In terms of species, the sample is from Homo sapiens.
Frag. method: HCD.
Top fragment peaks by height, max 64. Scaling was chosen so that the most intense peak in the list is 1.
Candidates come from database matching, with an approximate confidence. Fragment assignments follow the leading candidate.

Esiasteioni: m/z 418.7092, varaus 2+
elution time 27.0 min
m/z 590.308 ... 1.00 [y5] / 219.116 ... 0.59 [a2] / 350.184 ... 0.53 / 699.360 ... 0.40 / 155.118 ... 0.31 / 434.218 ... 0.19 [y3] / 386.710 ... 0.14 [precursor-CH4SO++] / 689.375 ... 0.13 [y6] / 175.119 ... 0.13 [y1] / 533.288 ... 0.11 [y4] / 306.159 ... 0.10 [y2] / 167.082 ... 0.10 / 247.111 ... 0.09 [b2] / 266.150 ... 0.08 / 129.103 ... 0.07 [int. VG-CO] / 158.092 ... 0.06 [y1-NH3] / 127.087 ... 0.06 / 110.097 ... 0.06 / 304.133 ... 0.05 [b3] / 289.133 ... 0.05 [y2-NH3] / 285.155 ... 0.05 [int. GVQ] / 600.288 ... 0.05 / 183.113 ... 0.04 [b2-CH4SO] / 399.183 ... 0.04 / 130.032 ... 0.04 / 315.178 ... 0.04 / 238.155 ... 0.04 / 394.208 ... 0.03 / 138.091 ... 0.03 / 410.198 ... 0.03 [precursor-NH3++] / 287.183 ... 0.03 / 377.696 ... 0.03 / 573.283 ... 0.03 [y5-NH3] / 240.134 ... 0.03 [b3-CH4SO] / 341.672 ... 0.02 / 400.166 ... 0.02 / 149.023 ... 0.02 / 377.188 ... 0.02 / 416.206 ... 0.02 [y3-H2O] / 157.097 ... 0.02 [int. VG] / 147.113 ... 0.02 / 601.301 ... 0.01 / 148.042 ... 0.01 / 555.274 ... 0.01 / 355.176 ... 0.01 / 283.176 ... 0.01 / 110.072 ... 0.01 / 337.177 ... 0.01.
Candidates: {"M[Oxidation]VGVQMR": "almost certain"}
Formula: C33H61N11O10S2
Monoisotopic mass: 835.4044 Da
Precursor mass error: -0.7 ppm
Cleavages seen: 6 of 6
From protein: DENN domain-containing protein 2D (DENND2D, Q9H6A0)
Location: 306-312
Protein's organism: Homo sapiens
Measured neutral mass: 835.404 Da